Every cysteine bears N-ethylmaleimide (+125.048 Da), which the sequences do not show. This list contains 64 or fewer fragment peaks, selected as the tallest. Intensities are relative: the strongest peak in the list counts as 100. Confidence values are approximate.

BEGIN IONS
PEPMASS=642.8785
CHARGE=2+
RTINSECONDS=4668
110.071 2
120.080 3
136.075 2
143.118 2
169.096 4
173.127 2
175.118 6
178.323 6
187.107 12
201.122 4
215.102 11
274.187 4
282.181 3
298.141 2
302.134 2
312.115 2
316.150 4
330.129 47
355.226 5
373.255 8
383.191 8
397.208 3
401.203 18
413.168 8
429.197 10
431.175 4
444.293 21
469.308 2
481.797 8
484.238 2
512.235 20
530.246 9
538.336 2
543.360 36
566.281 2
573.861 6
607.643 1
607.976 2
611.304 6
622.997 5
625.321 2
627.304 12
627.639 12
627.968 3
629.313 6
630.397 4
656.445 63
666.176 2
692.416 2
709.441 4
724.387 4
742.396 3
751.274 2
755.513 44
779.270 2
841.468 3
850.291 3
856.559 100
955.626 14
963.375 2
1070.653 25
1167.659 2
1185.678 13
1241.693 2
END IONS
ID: VDDVTVLVAVVR
Certainty: 0.99
Modified residues: none
Chemical formula: C57H101N15O18
Calculated monoisotopic mass: 1283.7449 Da
Error: -1.9 ppm
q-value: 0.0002
Residues the ladder does not order: none
Peaks accounted for:
173.13 int VT-CO
175.12 y1+
187.11 a2+
201.12 int VT
215.10 b2+
274.19 y2+
298.14 int DVT-H2O
302.13 a3+
312.12 b3-H2O+
316.15 int DVT
330.13 b3+
373.26 y3+
401.20 a4+
429.20 b4+
431.18 int DDVT
444.29 y4+
469.31 y9-H2O++
512.24 b5-H2O+
530.25 b5+
543.36 y5+
611.30 b6-H2O+
629.31 b6+
656.45 y6+
724.39 b7-H2O+
742.40 b7+
755.51 y7+
841.47 b8+
856.56 y8+
955.63 y9+
1070.65 y10+
1185.68 y11+

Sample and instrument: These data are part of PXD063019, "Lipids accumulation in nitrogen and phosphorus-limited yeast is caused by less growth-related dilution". Organisms in this study: Yarrowia lipolytica and Rhodotorula toruloides. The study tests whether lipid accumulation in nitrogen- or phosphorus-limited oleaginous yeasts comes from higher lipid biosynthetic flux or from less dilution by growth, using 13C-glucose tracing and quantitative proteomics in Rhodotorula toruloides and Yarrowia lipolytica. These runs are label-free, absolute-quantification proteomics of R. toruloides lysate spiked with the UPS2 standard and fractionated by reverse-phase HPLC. Experimental condition: strain: IFO0880; material: cells; method: label-free data-dependent acquisition, Orbitrap Fusion Lumos. The digestion used trypsin. Fragmented by HCD.